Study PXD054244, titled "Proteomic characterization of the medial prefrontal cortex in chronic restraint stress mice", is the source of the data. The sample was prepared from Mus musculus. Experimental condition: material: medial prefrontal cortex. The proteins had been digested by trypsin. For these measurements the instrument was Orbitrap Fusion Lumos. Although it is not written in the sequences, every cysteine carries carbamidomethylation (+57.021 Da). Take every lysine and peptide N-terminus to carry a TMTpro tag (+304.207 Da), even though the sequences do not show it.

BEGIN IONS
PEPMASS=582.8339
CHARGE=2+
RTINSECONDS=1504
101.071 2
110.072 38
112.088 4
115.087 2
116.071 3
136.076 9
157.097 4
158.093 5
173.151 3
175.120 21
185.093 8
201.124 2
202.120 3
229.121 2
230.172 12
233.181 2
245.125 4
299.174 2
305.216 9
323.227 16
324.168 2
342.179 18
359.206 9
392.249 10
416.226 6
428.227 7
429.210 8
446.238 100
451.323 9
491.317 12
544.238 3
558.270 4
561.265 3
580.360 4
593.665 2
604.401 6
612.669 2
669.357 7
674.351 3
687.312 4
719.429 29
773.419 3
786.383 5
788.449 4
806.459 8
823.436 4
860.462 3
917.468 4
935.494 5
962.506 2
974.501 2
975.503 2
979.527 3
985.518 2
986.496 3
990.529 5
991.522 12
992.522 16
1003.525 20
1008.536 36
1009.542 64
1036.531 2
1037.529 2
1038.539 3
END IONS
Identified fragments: 175.12 [y(1) +R], 359.21 [y(3) +PS], 446.24 [y(4) +S], 561.27 [y(5) +D], 674.35 [y(6) +L], 773.42 [y(7) +V], 392.25 [b(1) +S], 491.32 [b(2) +V], 604.40 [b(3) +L], 719.43 [b(4) +D], 806.46 [b(5) +S], 158.09 [y(1)-NH3], 245.13 [y(2)-NH3], 342.18 [y(3)-NH3], 428.23 [y(4)-H2O], 429.21 [y(4)-NH3], 544.24 [y(5)-NH3], 788.45 [b(5)-H2O], 157.10 [int. SP-CO], 185.09 [int. SP], 201.12 [int. LD-CO], 229.12 [int. LD], 112.09 [imm. R-NH3], 305.22 [tag ion]
Rank 1: SVLDSPSR, probability 0.99
Modifications: only the fixed ones
Mass error: +5.3 ppm
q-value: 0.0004